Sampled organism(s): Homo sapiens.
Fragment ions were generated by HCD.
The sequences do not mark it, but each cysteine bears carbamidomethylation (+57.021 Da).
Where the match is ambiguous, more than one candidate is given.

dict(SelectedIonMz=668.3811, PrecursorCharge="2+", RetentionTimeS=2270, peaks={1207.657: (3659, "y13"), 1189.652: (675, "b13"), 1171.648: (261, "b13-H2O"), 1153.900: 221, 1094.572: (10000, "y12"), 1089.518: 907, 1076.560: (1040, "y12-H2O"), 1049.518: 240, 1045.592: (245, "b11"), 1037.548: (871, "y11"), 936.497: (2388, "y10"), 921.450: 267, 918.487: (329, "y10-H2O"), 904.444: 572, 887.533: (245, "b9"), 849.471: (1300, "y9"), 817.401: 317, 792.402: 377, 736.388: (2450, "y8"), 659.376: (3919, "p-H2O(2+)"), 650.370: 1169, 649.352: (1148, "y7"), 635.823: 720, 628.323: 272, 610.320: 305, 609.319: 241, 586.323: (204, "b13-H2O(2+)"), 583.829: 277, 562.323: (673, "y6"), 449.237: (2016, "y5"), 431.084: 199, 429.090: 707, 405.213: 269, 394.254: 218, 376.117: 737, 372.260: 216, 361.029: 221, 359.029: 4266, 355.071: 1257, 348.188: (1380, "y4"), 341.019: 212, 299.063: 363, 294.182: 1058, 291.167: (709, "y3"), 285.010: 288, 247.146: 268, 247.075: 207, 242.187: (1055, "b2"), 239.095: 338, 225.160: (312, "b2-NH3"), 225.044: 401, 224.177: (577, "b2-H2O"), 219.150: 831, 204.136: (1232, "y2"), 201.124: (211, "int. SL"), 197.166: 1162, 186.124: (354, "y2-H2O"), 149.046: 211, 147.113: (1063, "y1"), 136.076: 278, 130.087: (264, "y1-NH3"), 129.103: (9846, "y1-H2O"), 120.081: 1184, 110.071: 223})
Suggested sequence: KIGTSLSSLTGSGK [confident]
Modified residues: none
Calculated mass: 1334.7405 Da
Mass error: +5.3 ppm
Bonds covered: 13 of 13
Protein: Protein phosphatase 1E (PPM1E, Q8WY54)
Position in protein: 699-712
Organism: Homo sapiens
Precursor neutral mass: 1334.748 Da
Stretches of unproven order: none